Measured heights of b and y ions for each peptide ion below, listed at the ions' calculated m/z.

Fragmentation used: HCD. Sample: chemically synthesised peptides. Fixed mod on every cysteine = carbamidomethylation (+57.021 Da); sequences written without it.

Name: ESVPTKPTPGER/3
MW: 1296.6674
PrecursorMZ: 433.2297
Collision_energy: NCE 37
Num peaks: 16
175.119 119 y_1+
181.095 23 y_3++
217.082 58 b_2+
229.622 108 y_4++
304.162 11 y_2+
328.672 32 y_6++
361.183 113 y_3+
392.719 81 y_7++
443.243 7 y_8++
458.236 401 y_4+
491.769 52 y_9++
559.283 60 y_5+
656.336 999 y_6+
784.431 83 y_7+
885.479 97 y_8+
982.532 18 y_9+

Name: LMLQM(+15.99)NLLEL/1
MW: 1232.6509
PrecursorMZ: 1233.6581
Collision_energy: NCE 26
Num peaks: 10
245.132 44 b_2+
358.216 37 b_3+
486.274 52 b_4+
633.310 254 b_5+
747.353 386 b_6+
748.391 154 y_6+
860.437 999 b_7+
876.450 99 y_7+
973.521 625 b_8+
1102.563 657 b_9+

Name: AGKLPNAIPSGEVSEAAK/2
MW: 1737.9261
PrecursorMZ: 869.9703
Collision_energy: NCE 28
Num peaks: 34
129.066 7 b_2+
147.113 25 y_1+
218.150 27 y_2+
257.161 204 b_3+
289.187 34 y_3+
370.245 672 b_4+
418.230 16 y_4+
467.298 17 b_5+
505.262 55 y_5+
581.341 15 b_6+
604.330 29 y_6+
652.378 105 b_7+
685.352 79 y_14++
733.373 15 y_7+
741.894 54 y_15++
761.399 10 b_16++
765.462 247 b_8+
790.394 34 y_8+
796.918 10 b_17++
805.941 38 y_16++
834.452 16 y_17++
862.515 8 b_9+
877.426 27 y_9+
974.479 999 y_10+
1087.563 131 y_11+
1135.611 10 b_12+
1158.600 72 y_12+
1234.679 15 b_13+
1272.643 55 y_13+
1369.696 899 y_14+
1450.754 11 b_15+
1482.780 47 y_15+
1521.791 14 b_16+
1592.828 14 b_17+

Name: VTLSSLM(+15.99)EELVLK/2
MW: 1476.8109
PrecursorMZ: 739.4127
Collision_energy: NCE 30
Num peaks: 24
147.113 246 y_1+
201.123 816 b_2+
260.197 381 y_2+
314.207 99 b_3+
359.265 145 y_3+
401.239 109 b_4+
439.239 23 y_7++
472.349 141 y_4+
495.781 81 y_8++
539.297 79 y_9++
582.813 104 y_10++
601.392 104 y_5+
639.355 252 y_11++
689.879 47 y_12++
730.435 311 y_6+
748.391 22 b_7+
877.470 479 y_7+
990.554 319 y_8+
1006.476 28 b_9+
1077.586 599 y_9+
1119.560 61 b_10+
1164.618 999 y_10+
1277.702 339 y_11+
1378.750 59 y_12+

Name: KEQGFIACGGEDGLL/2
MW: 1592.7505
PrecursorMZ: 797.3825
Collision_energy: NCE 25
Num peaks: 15
132.102 156 y_1+
245.186 245 y_2+
258.145 184 b_2+
386.203 536 b_3+
417.234 156 y_4+
590.293 301 b_5+
675.293 999 b_13++
703.377 664 b_6+
731.835 613 b_14++
774.414 569 b_7+
820.351 220 y_8+
891.388 419 y_9+
934.445 409 b_8+
1177.531 267 b_11+
1349.579 414 b_13+

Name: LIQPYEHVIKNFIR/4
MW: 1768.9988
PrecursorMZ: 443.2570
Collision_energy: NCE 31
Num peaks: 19
175.119 320 y_1+
227.175 339 b_2+
288.203 170 y_2+
339.208 283 y_5++
355.234 34 b_3+
395.750 157 y_6++
435.271 377 y_3+
440.247 77 y_10+++
445.285 165 y_7++
472.598 518 y_11+++
513.814 524 y_8++
549.314 999 y_4+
578.335 360 y_9++
659.867 694 y_10++
677.409 757 y_5+
708.393 712 y_11++
790.493 654 y_6+
889.562 254 y_7+
1026.621 25 y_8+

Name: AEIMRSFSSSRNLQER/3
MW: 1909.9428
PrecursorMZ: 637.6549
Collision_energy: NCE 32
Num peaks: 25
175.119 999 y_1+
201.087 679 b_2+
304.162 92 y_2+
314.171 170 b_3+
432.220 124 y_3+
451.744 43 y_7++
495.260 39 y_8++
505.242 27 b_9++
538.776 46 y_9++
545.304 162 y_4+
601.313 79 b_5+
612.310 136 y_10++
626.809 254 b_11++
655.826 540 y_11++
659.347 252 y_5+
683.830 131 b_12++
688.345 49 b_6+
733.877 31 y_12++
740.372 89 b_13++
804.402 366 b_14++
835.413 90 b_7+
855.939 91 y_14++
868.923 804 b_15++
922.445 97 b_8+
1009.477 49 b_9+